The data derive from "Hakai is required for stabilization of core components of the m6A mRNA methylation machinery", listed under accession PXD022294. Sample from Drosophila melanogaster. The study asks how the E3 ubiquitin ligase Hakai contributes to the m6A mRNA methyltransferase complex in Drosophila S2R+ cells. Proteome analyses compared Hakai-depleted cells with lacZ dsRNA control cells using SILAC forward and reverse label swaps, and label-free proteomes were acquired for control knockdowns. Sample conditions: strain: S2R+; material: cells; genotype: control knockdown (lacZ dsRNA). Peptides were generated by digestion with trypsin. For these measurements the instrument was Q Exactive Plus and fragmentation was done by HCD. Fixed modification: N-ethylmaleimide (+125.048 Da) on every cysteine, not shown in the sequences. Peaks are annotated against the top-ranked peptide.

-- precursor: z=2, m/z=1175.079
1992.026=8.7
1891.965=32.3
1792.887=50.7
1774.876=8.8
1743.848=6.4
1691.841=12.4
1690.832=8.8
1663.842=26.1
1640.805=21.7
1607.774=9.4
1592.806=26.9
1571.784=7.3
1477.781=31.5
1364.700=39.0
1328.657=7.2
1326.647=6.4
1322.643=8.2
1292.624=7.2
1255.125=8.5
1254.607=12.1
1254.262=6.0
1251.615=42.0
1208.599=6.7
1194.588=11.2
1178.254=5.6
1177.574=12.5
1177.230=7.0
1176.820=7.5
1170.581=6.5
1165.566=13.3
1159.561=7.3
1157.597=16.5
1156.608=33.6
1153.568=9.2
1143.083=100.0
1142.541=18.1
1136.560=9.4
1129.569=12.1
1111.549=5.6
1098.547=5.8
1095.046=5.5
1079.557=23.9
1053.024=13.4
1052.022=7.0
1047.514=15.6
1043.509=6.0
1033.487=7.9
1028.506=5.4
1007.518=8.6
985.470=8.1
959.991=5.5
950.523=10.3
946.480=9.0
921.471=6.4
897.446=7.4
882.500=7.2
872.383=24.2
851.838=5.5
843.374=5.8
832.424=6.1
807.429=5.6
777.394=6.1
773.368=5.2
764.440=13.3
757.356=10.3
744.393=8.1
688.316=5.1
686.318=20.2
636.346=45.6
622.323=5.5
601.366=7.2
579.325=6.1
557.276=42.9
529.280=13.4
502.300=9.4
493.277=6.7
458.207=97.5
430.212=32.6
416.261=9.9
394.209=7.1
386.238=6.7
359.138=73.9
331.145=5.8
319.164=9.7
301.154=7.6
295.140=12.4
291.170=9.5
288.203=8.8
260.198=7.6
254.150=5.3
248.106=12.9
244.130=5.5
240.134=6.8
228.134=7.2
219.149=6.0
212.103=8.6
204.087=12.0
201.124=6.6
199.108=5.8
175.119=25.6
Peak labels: 175.119 y1; 228.134 int. QV; 288.203 y2; 331.145 a3; 359.138 b3; 416.261 y3; 430.212 a4; 458.207 b4; 529.280 a5; 557.276 b5; 579.325 y4; 636.346 y5; 686.318 b6; 757.356 b7; 764.440 y6; 832.424 y14++; 872.383 b8; 946.480 y16++; 950.523 y7; 985.470 b9; 1079.557 y8; 1098.547 b10; 1177.574 y9-NH3; 1194.588 y9; 1251.615 y10; 1364.700 y11; 1477.781 y12; 1592.806 y13; 1663.842 y14; 1774.876 y15-H2O; 1792.887 y15; 1891.965 y16
First choice: [Acetyl]-MGQVVEADILGDEWKGYQLR (prob. 0.90)
Elemental formula: C104H161N27O33S; Monoisotopic mass: 2348.1471 Da; Explained intensity: 53%; Backbone bonds with an ion: 17 of 19; Observed mass: 2348.143 Da